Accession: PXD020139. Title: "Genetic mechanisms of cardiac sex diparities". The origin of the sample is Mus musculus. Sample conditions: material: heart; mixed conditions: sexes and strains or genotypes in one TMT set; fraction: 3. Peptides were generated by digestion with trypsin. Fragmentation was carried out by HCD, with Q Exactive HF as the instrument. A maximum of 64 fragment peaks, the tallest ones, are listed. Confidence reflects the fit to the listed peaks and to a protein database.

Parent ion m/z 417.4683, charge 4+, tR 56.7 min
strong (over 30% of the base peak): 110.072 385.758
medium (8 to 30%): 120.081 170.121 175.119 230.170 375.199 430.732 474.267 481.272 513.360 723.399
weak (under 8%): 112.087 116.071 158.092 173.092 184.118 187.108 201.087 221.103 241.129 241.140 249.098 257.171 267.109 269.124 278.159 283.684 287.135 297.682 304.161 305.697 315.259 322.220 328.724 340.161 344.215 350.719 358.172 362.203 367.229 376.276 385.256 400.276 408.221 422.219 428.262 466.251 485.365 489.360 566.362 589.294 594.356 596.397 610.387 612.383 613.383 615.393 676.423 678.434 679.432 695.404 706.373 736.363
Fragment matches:
175.119  y1
304.161  y2
375.199  y3
474.267  y4
589.294  y5
736.363  y6
367.229  b1
184.118  b1^2
481.272  b2
241.140  b2^2
594.356  b3
297.682  b3^2
723.399  b4
362.203  b4^2
430.732  b5^2
466.251  b6^2
158.092  y1-NH3
287.135  y2-NH3
358.172  y3-NH3
706.373  b4-NH3
422.219  b5-NH3^2
566.362  a3
695.404  a4
173.092  int AE-CO
201.087  int AE
249.098  int EH-H2O
267.109  int EH
110.072  Imm-H
112.087  Imm-R-NH3
120.081  Imm-F
230.170  cleaved tag
Assignment: [TMT6plex]-HNLEHAFDVAER
Reliability: 99%
Modified residues: a TMT 6/10/11-plex tag on the N-terminus
Calculated mass: 1665.8426 Da
Precursor mass error: +0.9 ppm
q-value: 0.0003
Source protein: Spectrin beta chain, erythrocytic (Sptb, P15508)
Residues: 232-243
Precursor neutral mass: 1665.844 Da